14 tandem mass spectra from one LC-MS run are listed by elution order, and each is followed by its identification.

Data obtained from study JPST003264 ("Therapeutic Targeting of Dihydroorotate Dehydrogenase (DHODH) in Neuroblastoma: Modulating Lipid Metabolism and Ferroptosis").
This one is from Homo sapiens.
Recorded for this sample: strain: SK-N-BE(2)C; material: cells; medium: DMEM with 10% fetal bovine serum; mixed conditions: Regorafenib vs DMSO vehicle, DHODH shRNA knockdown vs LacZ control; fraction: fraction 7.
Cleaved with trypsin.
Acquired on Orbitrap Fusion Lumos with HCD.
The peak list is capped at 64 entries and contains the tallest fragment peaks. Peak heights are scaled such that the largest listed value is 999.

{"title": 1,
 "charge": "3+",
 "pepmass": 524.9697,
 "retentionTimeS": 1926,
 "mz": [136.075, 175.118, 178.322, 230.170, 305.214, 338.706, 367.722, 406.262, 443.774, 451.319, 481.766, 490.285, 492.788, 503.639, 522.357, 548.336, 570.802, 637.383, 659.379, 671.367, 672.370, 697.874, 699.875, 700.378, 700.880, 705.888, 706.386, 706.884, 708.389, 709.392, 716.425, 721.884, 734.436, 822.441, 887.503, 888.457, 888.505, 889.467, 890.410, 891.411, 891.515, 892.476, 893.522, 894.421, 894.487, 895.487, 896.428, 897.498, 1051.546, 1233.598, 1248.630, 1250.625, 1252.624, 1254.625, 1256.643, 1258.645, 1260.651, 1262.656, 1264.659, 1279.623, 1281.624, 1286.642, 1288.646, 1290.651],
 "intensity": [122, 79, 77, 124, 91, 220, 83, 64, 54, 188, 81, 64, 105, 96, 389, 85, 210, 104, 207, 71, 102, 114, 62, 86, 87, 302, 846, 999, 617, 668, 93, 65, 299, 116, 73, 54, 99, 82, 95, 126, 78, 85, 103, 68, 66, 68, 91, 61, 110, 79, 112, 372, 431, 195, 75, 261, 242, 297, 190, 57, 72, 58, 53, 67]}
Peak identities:
522.357 → y2
734.436 → y4
338.706 → b3^2
659.379 → b3-NH3
451.319 → y1
136.075 → Y immonium
822.441 → b4-NH3
1051.546 → b6
637.383 → y3
716.425 → y4-H2O
305.214 → intact tag
367.722 → y4^2
406.262 → b1
897.498 → y5
Top candidate: [+304.2071]-TNRYPDAK[+304.2071]
Estimated confidence: high
Modified residues: a TMTpro tag on the N-terminus and a TMTpro tag on K8
Theoretical neutral mass: 1571.8917 Da
Backbone bonds with an ion: 6 of 7
Measured neutral mass: 1571.887 Da
Order taken from the database: N2-R3

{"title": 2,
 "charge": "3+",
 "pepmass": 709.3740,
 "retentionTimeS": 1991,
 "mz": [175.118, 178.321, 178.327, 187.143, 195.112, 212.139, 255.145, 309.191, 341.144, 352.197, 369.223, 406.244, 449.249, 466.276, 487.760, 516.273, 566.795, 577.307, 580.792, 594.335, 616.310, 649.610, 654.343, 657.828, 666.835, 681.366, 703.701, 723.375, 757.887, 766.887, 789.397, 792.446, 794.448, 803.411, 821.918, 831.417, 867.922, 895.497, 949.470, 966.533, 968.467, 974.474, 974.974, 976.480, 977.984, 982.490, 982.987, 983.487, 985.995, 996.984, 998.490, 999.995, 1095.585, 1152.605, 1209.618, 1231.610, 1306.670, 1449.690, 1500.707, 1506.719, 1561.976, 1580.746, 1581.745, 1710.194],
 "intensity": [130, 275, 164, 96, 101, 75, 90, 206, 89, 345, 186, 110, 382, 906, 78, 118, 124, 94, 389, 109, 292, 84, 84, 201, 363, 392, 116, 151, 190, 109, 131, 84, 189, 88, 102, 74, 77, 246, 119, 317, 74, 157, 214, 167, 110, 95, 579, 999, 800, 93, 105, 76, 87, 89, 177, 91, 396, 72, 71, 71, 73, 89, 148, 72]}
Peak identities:
466.276 → y4
1306.670 → y13
681.366 → y6
580.792 → b9^2
449.249 → y4-NH3
666.835 → b11^2
352.197 → y3-NH3
966.533 → y9
616.310 → b10^2
895.497 → y8
657.828 → b11-H2O^2
757.887 → b13-H2O^2
794.448 → y7
369.223 → y3
1209.618 → y12
723.375 → b12^2
1581.745 → y16 M+1
175.118 → y1
516.273 → b8^2
703.701 → parent-NH3^3
766.887 → b13^2
594.335 → y5
821.918 → b14-H2O^2
195.112 → PP internal
577.307 → y5-NH3
1231.610 → b10
255.145 → y2-NH3
1580.746 → y16
1152.605 → y11
341.144 → PGGE internal
803.411 → b5-NH3
1095.585 → y10
487.760 → b7^2
Top candidate: [+304.2071]-AR[+14.0157]GGC[+57.0215]PGGEATLSQPPPR
Estimated confidence: fairly high
Modified residues: a TMTpro tag on the N-terminus, methylation on R2 and carbamidomethylation on C5
Theoretical neutral mass: 2125.1023 Da
Backbone bonds with an ion: 13 of 17
Measured neutral mass: 2125.100 Da
Order taken from the database: A1-R2, G3-C5

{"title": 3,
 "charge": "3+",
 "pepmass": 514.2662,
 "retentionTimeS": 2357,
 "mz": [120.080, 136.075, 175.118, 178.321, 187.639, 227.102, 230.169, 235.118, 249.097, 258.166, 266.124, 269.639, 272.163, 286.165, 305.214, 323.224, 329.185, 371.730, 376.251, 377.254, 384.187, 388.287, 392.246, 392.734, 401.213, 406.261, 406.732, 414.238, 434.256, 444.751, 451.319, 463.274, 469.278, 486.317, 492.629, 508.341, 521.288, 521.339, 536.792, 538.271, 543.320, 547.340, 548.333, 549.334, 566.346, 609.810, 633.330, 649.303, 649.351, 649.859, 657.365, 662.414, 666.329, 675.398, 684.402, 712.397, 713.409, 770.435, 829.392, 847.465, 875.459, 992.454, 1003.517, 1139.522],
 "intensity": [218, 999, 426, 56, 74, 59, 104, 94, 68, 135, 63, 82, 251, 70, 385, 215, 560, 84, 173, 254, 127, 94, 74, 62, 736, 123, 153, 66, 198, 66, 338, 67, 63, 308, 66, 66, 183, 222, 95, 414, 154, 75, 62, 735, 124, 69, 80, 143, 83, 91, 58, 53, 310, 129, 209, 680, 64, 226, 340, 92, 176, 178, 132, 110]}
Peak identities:
136.075 → Y immonium
401.213 → y3
549.334 → b2
712.397 → b3
175.118 → y1
538.271 → y4
305.214 → intact tag
829.392 → y6
666.329 → y5
521.339 → a2
120.080 → F immonium
684.402 → a3
992.454 → y7
875.459 → b4
649.303 → y5-NH3
1003.517 → b5
384.187 → y3-NH3
1139.522 → y8
235.118 → HP internal
847.465 → a4
269.639 → y4^2
266.124 → QH internal
227.102 → PE internal
Top candidate: [+304.2071]-PFYYQHPER
Estimated confidence: high
Modified residues: a TMTpro tag on the N-terminus
Theoretical neutral mass: 1539.7795 Da
Backbone bonds with an ion: 7 of 8
Measured neutral mass: 1539.777 Da
Order taken from the database: P7-E8

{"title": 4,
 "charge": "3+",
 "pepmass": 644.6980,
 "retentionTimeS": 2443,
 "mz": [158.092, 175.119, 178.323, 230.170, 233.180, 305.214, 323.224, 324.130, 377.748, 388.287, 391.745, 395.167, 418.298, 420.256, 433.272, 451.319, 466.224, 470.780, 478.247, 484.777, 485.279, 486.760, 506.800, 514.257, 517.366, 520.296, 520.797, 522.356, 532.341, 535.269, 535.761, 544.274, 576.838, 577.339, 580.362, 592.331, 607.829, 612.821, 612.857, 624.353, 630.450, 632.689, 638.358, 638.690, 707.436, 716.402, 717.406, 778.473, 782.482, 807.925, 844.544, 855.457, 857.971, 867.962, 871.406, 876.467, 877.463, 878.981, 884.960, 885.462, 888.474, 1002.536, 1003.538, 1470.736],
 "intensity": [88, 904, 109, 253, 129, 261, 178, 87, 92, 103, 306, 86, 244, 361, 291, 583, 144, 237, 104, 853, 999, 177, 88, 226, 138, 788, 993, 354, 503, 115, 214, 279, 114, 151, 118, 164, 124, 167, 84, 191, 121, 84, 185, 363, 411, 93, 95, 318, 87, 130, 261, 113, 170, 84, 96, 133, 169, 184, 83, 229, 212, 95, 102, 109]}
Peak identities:
175.119 → y1
638.690 → parent-NH3^3
544.274 → y8^2
844.544 → b5
305.214 → intact tag
418.298 → b1
535.761 → y8-NH3^2
638.358 → parent-H2O^3
878.981 → b12^2
486.760 → y7^2
517.366 → b2
630.450 → b3
535.269 → y8-H2O^2
478.247 → y7-NH3^2
158.092 → y1-NH3
Top candidate: [+304.2071]-IVLVDDREC[+57.0215]PVRR selected as M+1
Estimated confidence: high
Modified residues: a TMTpro tag on the N-terminus and carbamidomethylation on C9
Theoretical neutral mass: 1930.0743 Da
Backbone bonds with an ion: 6 of 12
Measured neutral mass: 1931.072 Da (M+1 peak)
Order taken from the database: V4-D5, R7-R12

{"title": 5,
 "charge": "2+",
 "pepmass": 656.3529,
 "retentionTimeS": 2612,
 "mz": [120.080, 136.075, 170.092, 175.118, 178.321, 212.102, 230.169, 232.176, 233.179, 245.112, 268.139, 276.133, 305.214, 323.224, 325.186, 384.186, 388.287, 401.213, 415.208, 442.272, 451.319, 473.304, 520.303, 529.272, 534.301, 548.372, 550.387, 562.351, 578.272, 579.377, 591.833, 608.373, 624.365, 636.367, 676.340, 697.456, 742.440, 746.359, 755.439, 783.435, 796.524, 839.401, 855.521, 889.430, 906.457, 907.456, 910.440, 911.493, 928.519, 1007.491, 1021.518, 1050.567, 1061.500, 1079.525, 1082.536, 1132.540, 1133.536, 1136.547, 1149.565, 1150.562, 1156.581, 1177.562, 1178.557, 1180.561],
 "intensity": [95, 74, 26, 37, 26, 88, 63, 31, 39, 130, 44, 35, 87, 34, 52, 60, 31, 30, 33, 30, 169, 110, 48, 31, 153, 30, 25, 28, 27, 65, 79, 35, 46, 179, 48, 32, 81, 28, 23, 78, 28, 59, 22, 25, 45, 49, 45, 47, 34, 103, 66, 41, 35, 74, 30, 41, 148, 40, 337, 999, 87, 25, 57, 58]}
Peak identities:
636.367 → b3
534.301 → b6^2
245.112 → y2
473.304 → b2
120.080 → F immonium
305.214 → intact tag
783.435 → b4
136.075 → Y immonium
384.186 → y3-NH3
839.401 → y6
676.340 → y5
911.493 → b5
910.440 → y7
1050.567 → b6-NH3
608.373 → a3
529.272 → y4
401.213 → y3
755.439 → a4
Top candidate: [+304.2071]-PAYFQRPE
Estimated confidence: high
Modified residues: a TMTpro tag on the N-terminus
Theoretical neutral mass: 1310.6944 Da
Backbone bonds with an ion: 6 of 7
Measured neutral mass: 1310.691 Da
Order taken from the database: P7-E8

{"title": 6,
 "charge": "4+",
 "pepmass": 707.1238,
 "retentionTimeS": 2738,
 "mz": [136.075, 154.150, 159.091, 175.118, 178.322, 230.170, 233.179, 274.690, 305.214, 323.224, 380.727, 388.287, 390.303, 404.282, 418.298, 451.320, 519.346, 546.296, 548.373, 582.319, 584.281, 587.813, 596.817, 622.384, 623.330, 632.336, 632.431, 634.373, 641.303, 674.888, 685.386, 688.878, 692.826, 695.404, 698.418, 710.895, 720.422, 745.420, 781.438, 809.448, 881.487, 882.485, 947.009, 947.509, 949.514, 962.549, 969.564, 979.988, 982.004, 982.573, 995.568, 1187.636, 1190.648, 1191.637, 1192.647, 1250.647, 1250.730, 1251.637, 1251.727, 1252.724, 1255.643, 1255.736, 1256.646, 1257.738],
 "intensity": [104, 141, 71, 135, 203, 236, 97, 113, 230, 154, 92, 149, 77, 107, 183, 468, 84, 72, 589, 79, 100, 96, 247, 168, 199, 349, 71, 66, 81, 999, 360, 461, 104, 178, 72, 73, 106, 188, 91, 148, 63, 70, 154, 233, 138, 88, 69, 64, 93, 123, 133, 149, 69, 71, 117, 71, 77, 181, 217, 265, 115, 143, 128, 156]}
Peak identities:
548.373 → y2
451.320 → y1
688.878 → b10^2
632.336 → b9^2
596.817 → b8^2
305.214 → intact tag
623.330 → b9-H2O^2
745.420 → b11^2
809.448 → b12^2
274.690 → y2^2
720.422 → y4
136.075 → Y immonium
587.813 → b8-H2O^2
546.296 → b7^2
Top candidate: [+304.2071]-TTVYQGHTALLQC[+57.0215]EAQGDPK[+304.2071]
Estimated confidence: fairly high
Modified residues: a TMTpro tag on the N-terminus, carbamidomethylation on C13 and a TMTpro tag on K20
Theoretical neutral mass: 2824.4675 Da
Backbone bonds with an ion: 9 of 19
Measured neutral mass: 2824.466 Da
Order taken from the database: T1-H7, C13-Q16, G17-D18

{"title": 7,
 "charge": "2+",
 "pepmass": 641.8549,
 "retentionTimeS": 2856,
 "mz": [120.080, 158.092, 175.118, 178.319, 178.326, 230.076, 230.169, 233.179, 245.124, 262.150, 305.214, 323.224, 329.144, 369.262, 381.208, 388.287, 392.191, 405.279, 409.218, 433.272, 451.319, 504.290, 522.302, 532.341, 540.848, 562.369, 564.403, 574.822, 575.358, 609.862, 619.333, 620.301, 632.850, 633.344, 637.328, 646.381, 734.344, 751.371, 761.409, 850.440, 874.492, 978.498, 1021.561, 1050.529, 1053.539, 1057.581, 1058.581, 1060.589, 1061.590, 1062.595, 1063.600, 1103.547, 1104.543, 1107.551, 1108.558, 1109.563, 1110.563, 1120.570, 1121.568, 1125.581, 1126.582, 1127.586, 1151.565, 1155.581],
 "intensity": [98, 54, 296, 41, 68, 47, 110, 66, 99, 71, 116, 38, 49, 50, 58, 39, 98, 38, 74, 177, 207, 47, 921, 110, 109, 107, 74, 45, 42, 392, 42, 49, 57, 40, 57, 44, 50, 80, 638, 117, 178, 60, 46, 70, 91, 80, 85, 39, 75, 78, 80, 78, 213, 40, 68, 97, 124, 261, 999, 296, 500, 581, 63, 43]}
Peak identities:
522.302 → y4
761.409 → b4
175.118 → y1
874.492 → b5
433.272 → b1
850.440 → y7
305.214 → intact tag
532.341 → b2
245.124 → y2-NH3
392.191 → y3-NH3
120.080 → F immonium
751.371 → y6
409.218 → y3
262.150 → y2
632.850 → parent-H2O^2
637.328 → y5
158.092 → y1-NH3
734.344 → y6-NH3
620.301 → y5-NH3
329.144 → VND internal
504.290 → y4-H2O
1021.561 → b6
646.381 → b3
633.344 → parent-NH3^2
405.279 → a1
Top candidate: [+304.2071]-QVNDLFSR
Estimated confidence: high
Modified residues: a TMTpro tag on the N-terminus
Theoretical neutral mass: 1281.7002 Da
Backbone bonds with an ion: 7 of 7
Measured neutral mass: 1281.695 Da
Order taken from the database: none

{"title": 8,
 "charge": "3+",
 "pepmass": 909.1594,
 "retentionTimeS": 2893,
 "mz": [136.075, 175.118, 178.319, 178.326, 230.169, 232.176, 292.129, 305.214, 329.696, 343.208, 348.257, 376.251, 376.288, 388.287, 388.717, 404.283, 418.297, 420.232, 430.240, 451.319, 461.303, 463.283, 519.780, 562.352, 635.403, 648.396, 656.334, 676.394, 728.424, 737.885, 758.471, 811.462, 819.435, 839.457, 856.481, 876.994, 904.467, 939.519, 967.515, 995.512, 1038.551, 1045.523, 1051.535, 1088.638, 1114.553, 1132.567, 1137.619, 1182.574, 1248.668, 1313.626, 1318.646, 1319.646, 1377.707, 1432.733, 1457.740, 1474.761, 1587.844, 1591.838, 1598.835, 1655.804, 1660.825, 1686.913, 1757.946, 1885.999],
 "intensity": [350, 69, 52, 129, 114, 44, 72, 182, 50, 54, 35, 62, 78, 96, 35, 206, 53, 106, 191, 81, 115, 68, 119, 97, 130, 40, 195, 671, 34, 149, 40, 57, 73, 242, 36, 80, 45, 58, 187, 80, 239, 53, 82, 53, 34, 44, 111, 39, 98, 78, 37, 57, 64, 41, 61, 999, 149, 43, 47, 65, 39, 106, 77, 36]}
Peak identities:
1474.761 → y10
676.394 → b4
136.075 → Y immonium
839.457 → b5
1038.551 → b7
404.283 → b1
656.334 → y6
430.240 → y4
967.515 → b6
305.214 → intact tag
737.885 → y10^2
1587.844 → y11
461.303 → b2
1137.619 → b8
1686.913 → y12
1248.668 → y8
562.352 → b3
376.288 → a1
1757.946 → y13
819.435 → PEC[+57.0215]K[+304.2071] internal
292.129 → YQ internal
175.118 → y1
1377.707 → y9
1457.740 → y10-NH3
939.519 → a6
811.462 → a5
343.208 → y3
1088.638 → y7
1045.523 → PEC[+57.0215]K[+304.2071]PE internal
648.396 → a4
1885.999 → y14
Top candidate: [+304.2071]-VGTNYQAVIPEC[+57.0215]K[+304.2071]PESPAR selected as M+1
Estimated confidence: high
Modified residues: a TMTpro tag on the N-terminus, carbamidomethylation on C12 and a TMTpro tag on K13
Theoretical neutral mass: 2723.4562 Da
Backbone bonds with an ion: 16 of 18
Measured neutral mass: 2724.456 Da (M+1 peak)
Order taken from the database: P14-E15, P17-A18

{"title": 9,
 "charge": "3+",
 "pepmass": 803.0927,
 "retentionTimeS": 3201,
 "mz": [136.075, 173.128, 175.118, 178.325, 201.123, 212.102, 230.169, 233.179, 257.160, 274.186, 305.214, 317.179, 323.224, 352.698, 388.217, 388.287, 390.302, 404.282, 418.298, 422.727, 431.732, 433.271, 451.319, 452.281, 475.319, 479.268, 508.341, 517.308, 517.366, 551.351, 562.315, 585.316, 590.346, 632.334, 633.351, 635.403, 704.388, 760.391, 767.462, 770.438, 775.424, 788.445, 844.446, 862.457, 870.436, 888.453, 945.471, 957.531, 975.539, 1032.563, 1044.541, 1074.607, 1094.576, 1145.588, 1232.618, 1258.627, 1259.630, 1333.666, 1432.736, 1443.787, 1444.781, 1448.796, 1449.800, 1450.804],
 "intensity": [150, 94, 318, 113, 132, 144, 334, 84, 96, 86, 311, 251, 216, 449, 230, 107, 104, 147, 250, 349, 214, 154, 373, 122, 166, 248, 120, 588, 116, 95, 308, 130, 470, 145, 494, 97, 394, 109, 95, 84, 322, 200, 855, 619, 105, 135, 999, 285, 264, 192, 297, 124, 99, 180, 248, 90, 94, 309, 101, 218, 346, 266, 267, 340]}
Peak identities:
945.471 → y9
844.446 → b6-H2O
862.457 → b6
517.308 → y5
633.351 → b3
704.388 → b4
1444.781 → b12-H2O
775.424 → b5
175.118 → y1
305.214 → intact tag
1333.666 → y13
562.315 → b2
1044.541 → y10
957.531 → b7-H2O
975.539 → b7
1232.618 → y12
1145.588 → y11
433.271 → b1
632.334 → y6
888.453 → y8
201.123 → SL internal
1074.607 → b8
760.391 → y7
870.436 → y8-H2O
1432.736 → y14
257.160 → y2-NH3
173.128 → SL-CO internal
274.186 → y2
Top candidate: [+304.2071]-QEAAASLVTSTVGQQN[+0.9840]GSVVR
Estimated confidence: high
Modified residues: a TMTpro tag on the N-terminus and deamidation on N16
Theoretical neutral mass: 2406.2675 Da
Backbone bonds with an ion: 18 of 20
Measured neutral mass: 2406.256 Da
Order taken from the database: G17-V19

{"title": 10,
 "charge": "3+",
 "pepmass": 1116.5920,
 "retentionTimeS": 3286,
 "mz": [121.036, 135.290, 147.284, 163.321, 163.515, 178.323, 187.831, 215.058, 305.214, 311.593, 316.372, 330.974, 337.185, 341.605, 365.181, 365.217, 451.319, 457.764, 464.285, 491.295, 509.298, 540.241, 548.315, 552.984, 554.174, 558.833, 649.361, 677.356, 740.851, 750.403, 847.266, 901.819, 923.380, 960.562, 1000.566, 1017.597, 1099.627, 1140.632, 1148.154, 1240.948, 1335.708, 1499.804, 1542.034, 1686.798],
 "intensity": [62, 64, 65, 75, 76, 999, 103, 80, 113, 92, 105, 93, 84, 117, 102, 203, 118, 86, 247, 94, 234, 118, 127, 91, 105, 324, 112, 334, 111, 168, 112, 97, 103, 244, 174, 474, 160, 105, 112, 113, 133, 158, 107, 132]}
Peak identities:
1017.597 → y9
677.356 → b3
558.833 → y10^2
464.285 → PPVAV internal
509.298 → y9^2
365.217 → PPVA internal
1000.566 → y9-NH3
750.403 → y14^2
1099.627 → y10-NH3
1499.804 → y14
1335.708 → y26^2
548.315 → b2
540.241 → PQQAD internal
305.214 → intact tag
649.361 → a3
1140.632 → b8
491.295 → b1
Top candidate: [+304.2071]-WGEPPVAVPAPQQADGNPDVPPPRPLQGR selected as M+1
Estimated confidence: fairly high
Modified residues: a TMTpro tag on the N-terminus
Theoretical neutral mass: 3345.7543 Da
Backbone bonds with an ion: 7 of 28
Measured neutral mass: 3346.754 Da (M+1 peak)
Order taken from the database: P4-V8, P9-D15, G16-D19, P21-R29

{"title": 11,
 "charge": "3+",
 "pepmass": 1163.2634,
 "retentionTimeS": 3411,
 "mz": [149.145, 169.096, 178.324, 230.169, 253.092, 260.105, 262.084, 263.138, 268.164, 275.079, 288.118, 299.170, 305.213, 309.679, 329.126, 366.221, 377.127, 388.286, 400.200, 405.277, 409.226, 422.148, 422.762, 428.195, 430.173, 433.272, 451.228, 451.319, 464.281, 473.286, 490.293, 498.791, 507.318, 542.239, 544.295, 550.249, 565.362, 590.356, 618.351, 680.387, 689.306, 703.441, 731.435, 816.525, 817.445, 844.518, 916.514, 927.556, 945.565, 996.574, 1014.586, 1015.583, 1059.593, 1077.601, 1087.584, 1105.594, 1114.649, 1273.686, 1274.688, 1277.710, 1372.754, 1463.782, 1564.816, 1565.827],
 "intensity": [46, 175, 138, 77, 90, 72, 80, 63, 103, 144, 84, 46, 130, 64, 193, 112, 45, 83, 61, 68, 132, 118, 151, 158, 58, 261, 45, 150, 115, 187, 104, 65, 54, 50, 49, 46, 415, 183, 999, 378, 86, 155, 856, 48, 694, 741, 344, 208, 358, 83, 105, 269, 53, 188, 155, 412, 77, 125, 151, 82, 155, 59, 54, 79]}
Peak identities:
618.351 → b3
731.435 → b4
844.518 → b5
817.445 → y4
565.362 → y2
1105.594 → b7
680.387 → y3
945.565 → b6
916.514 → y5
1015.583 → y6
433.272 → b1
927.556 → b6-H2O
329.126 → C[+57.0215]PA internal
1077.601 → a7
590.356 → a3
169.096 → PA internal
428.195 → C[+57.0215]PAV internal
1087.584 → b7-H2O
1372.754 → b10
703.441 → a4
1274.688 → b9 M+1
451.319 → y1
275.079 → C[+57.0215]N internal
409.226 → y4^2
305.213 → intact tag
1273.686 → b9
422.148 → C[+57.0215]NF internal
490.293 → b2
268.164 → PAV internal
253.092 → HD internal
689.306 → PAVC[+57.0215]NF internal
288.118 → TGE internal
1277.710 → y8
262.084 → TC[+57.0215] internal
1565.827 → y11 M+1
1114.649 → y7
260.105 → VC[+57.0215] internal
405.277 → a1
263.138 → YV internal
1463.782 → y10
430.173 → TC[+57.0215]PA internal
1564.816 → y11
542.239 → PAVC[+57.0215]N internal
816.525 → a5
299.170 → GQI internal
451.228 → VVHD internal
Top candidate: [+304.2071]-QGQIITC[+57.0215]PAVC[+57.0215]NFQTGEYVVVHDNK[+304.2071] selected as M+2
Estimated confidence: fairly high
Modified residues: a TMTpro tag on the N-terminus, carbamidomethylation on C7, carbamidomethylation on C11 and a TMTpro tag on K25
Theoretical neutral mass: 3484.7728 Da
Backbone bonds with an ion: 19 of 24
Measured neutral mass: 3486.768 Da (M+2 peak)
Order taken from the database: P8-A9, C11-Q14, G16-E17

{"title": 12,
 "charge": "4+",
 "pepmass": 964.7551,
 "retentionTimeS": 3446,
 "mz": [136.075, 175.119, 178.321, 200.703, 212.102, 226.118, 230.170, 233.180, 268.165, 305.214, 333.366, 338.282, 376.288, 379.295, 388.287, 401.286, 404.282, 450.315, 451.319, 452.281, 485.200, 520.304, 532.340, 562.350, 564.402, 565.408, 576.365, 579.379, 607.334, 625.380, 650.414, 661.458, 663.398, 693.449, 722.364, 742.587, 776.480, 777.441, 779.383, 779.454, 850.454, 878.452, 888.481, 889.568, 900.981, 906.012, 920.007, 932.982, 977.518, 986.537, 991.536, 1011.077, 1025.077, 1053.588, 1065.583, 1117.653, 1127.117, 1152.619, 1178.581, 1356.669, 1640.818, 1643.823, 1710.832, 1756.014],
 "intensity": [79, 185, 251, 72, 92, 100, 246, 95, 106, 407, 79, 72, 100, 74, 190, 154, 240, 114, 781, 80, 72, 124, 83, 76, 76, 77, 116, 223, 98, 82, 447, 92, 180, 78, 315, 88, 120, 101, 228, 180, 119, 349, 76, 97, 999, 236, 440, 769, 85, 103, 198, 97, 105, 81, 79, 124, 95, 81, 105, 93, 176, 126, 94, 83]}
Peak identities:
451.319 → y1
650.414 → y3
920.007 → b12^2
305.214 → intact tag
878.452 → b6
722.364 → b4
779.383 → b5
579.379 → y2
991.536 → b7
779.454 → y4
520.304 → b2
850.454 → a6
268.165 → PLG internal
1025.077 → b14^2
777.441 → TENK[+304.2071] internal
607.334 → b3
1127.117 → b16^2
1152.619 → y8
1053.588 → b15^2
1065.583 → y7
562.350 → y2-NH3
Top candidate: [+304.2071]-SQSN[+0.9840]GVLATENK[+304.2071]PLGFSFGC[+57.0215]SSAQEAQK[+304.2071]
Estimated confidence: high
Modified residues: a TMTpro tag on the N-terminus, deamidation on N4, a TMTpro tag on K12, carbamidomethylation on C20 and a TMTpro tag on K28
Theoretical neutral mass: 3854.9931 Da
Backbone bonds with an ion: 16 of 27
Measured neutral mass: 3854.991 Da
Order taken from the database: S1-Q2, A8-K12, P13-L14, S17-C20, S22-Q24

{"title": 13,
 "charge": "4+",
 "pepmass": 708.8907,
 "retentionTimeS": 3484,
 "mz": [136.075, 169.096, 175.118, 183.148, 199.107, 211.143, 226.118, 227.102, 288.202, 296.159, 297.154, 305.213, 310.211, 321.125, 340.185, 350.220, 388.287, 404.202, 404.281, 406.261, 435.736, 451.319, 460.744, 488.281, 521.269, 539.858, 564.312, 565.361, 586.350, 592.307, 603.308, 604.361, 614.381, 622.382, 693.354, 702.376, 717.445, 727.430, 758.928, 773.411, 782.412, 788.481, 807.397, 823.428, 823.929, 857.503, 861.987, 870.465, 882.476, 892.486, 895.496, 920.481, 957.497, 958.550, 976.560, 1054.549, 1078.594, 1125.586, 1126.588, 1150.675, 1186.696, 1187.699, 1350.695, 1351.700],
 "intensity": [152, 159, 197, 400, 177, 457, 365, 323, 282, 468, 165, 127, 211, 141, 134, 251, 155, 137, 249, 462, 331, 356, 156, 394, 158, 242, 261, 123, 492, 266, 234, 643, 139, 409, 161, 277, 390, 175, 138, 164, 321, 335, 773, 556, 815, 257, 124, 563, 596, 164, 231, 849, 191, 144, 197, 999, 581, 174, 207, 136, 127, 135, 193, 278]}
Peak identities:
1054.549 → y10
823.929 → y16^2 M+1
604.361 → b3
870.465 → y8
823.428 → y16^2
586.350 → b3-H2O
296.159 → PPT internal
406.261 → b1
488.281 → y4
717.445 → b4
788.481 → b5
435.736 → y8^2
288.202 → y2
1351.700 → y13 M+1
702.376 → y6
592.307 → PPTPQA internal
857.503 → b6-H2O
603.308 → y5
1126.588 → y11 M+1
175.118 → y1
976.560 → b7
1350.695 → y13
957.497 → y9
1125.586 → y11
297.154 → PQA internal
773.411 → y7
521.269 → PPTPQ internal
958.550 → b7-H2O
1187.699 → b9 M+1
305.213 → intact tag
1186.696 → b9
Top candidate: [+304.2071]-TPTLASTPIPPTPQAPSPAVDAEIR selected as M+1
Estimated confidence: high
Modified residues: a TMTpro tag on the N-terminus
Theoretical neutral mass: 2830.5401 Da
Backbone bonds with an ion: 17 of 24
Measured neutral mass: 2831.534 Da (M+1 peak)
Order taken from the database: P2-T3, S6-T7, P8-I9, P10-T12, P13-Q14, A22-E23

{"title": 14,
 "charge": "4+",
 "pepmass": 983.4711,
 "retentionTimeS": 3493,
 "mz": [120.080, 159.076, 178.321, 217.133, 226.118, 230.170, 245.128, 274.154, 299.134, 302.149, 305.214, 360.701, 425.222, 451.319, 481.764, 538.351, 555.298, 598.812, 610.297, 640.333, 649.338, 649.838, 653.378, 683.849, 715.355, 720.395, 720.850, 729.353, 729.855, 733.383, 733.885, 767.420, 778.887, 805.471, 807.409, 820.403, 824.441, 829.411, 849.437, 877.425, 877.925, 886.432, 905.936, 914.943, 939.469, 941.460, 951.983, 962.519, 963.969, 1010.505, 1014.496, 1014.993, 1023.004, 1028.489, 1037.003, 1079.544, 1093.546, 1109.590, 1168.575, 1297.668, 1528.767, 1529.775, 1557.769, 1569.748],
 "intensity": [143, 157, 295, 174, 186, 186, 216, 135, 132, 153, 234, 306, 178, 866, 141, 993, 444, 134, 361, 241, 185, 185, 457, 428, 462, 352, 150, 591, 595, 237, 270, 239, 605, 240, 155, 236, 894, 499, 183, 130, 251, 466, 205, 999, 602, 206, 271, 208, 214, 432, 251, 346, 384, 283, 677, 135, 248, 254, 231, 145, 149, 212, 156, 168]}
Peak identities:
914.943 → b14^2
538.351 → y2
824.441 → y5
451.319 → y1
1037.003 → b16^2
778.887 → b11^2
939.469 → y6
729.855 → b10^2 M+1
729.353 → b10^2
829.411 → b12^2
886.432 → b13^2
653.378 → y3
555.298 → b7^2
1010.505 → y7
720.395 → b4
360.701 → b4^2
1028.489 → b16-NH3^2
1109.590 → b7
877.925 → b13-NH3^2
1093.546 → b17^2
640.333 → b9-H2O^2
767.420 → y4
820.403 → b12-H2O^2
305.214 → intact tag
1168.575 → y9
245.128 → PF internal
962.519 → b6
905.936 → b14-H2O^2
649.838 → b9^2 M+1
649.338 → b9^2
849.437 → b5
425.222 → b5^2
217.133 → PF-CO internal
159.076 → SA internal
807.409 → y5-NH3
302.149 → GPF internal
720.850 → y12^2
1297.668 → b9
120.080 → F immonium
481.764 → b6^2
598.812 → b8^2
877.425 → b13-H2O^2
Top candidate: [+304.2071]-RGSDELFSTC[+57.0215]VTNGPFIMSSNSASAAN[+0.9840]GNDSK[+304.2071]
Estimated confidence: high
Modified residues: a TMTpro tag on the N-terminus, carbamidomethylation on C10, deamidation on N27 and a TMTpro tag on K32
Theoretical neutral mass: 3929.8657 Da
Backbone bonds with an ion: 22 of 31
Measured neutral mass: 3929.855 Da
Order taken from the database: R1-D4, P15-F16, M18-S20, N21-A23, S24-A25